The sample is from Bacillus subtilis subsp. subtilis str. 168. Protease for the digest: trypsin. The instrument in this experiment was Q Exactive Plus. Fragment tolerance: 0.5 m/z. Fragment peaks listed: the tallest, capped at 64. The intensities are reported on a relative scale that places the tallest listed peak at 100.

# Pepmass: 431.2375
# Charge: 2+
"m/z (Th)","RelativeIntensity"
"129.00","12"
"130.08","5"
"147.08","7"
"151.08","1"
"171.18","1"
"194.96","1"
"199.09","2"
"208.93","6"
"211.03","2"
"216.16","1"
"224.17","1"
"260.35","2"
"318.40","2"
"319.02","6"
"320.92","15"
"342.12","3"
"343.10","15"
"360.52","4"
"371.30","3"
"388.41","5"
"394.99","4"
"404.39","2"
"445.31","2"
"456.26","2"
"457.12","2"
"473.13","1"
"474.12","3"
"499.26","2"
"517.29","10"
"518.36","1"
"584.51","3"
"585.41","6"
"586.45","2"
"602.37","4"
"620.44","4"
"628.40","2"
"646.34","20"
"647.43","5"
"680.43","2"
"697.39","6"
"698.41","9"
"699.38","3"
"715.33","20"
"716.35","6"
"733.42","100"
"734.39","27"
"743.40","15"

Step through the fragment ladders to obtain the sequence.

The precursor appears at m/z 431.2375 with charge 2+; its neutral mass is 860.460 Da.

Reading from the C-terminal end, the y series starts at water plus a proton (19.018):
y1 147.08: +128.06 = K/Q
y? 517.29: +370.21 = an open gap
y? 646.34: +129.05 = E
y? 733.42: +87.08 = S
From the last y ion to the intact peptide (MH+): 128.05 = K/Q

b series read N-terminus first; origin at a proton (1.007):
b2 216.16: +215.15 = perhaps K/Q + S, or N + T (order unknown)
b4 474.12: +257.96 = maybe E + E
b5 602.37: +128.25 = K/Q
b6 715.33: +112.96 = L/I
The whole peptide (MH+ - H2O) lies 128.13 above the last b ion, matching K/Q

Joining the ladders at b 474.12 and y 517.29: 128.93 = E

KSEEQIK matches; calculated mass 860.460 Da. The ladders do not distinguish L from I or K from Q.

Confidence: 99%
Annotation:
ion	m/z
y1-H2O	129.00
y1	147.08
b2-NH3	199.09
b2	216.16
y3-NH3	371.30
b4-H2O	456.26
b4-NH3	457.12
b4	474.12
y4-H2O	499.26
y4	517.29
y4 13C	518.36
b5	602.37
y5-H2O	628.40
y5	646.34
y5 13C	647.43
b6-H2O	697.39
b6-NH3	698.41
b6-NH3 13C	699.38
b6	715.33
y6	733.42
y6 13C	734.39